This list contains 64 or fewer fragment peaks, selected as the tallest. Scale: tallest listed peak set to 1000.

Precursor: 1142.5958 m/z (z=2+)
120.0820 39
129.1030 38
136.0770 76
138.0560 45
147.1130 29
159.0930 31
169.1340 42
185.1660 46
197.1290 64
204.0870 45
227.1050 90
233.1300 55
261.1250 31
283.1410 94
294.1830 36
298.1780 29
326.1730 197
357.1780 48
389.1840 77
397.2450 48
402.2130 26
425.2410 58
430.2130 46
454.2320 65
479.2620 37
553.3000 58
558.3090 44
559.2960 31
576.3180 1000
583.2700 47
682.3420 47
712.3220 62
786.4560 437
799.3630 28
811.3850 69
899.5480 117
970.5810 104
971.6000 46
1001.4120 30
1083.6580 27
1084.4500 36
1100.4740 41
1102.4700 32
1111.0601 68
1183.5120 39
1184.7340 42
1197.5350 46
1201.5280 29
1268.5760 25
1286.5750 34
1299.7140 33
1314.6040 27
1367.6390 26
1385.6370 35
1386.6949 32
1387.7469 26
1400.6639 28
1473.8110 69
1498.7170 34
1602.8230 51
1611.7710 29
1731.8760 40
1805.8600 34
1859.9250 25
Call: VPEVQEESSDTIALPIPGQFK (very high, 99%)
Theoretical neutral mass: 2283.1634 Da; Precursor mass error: +6.0 ppm
Fragment annotation: 147.1130 y(1) | 294.1830 y(2) | 479.2620 y(4) | 576.3180 y(5) | 786.4560 y(7) | 899.5480 y(8) | 970.5810 y(9) | 1083.6580 y(10) | 1299.7140 y(12) | 1473.8110 y(14) | 1602.8230 y(15) | 1731.8760 y(16) | 1859.9250 y(17) | 197.1290 b(2) | 326.1730 b(3) | 425.2410 b(4) | 553.3000 b(5) | 682.3420 b(6) | 811.3850 b(7) | 1100.4740 b(10) | 1201.5280 b(11) | 1314.6040 b(12) | 1385.6370 b(13) | 1498.7170 b(14) | 129.1030 y(1)-H2O | 559.2960 y(5)-NH3 | 1183.5120 b(11)-H2O | 1367.6390 b(13)-H2O | 169.1340 a(2) | 298.1780 a(3) | 397.2450 a(4) | 227.1050 internal PE | 283.1410 internal PGQ | 357.1780 internal EVQ | 454.2320 internal PEVQ | 583.2700 internal PEVQE | 120.0820 F immonium

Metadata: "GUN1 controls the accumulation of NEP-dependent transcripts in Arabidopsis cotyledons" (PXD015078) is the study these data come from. The sample analysed here came from Arabidopsis thaliana. Experimental condition: strain: Col-0; genotype: wild type; material: seedlings (cotyledons); treatment: lincomycin; time: 6 days after sowing; extract: soluble protein fraction. Enzyme used for proteolysis: trypsin. Note that the instrument was Q Exactive.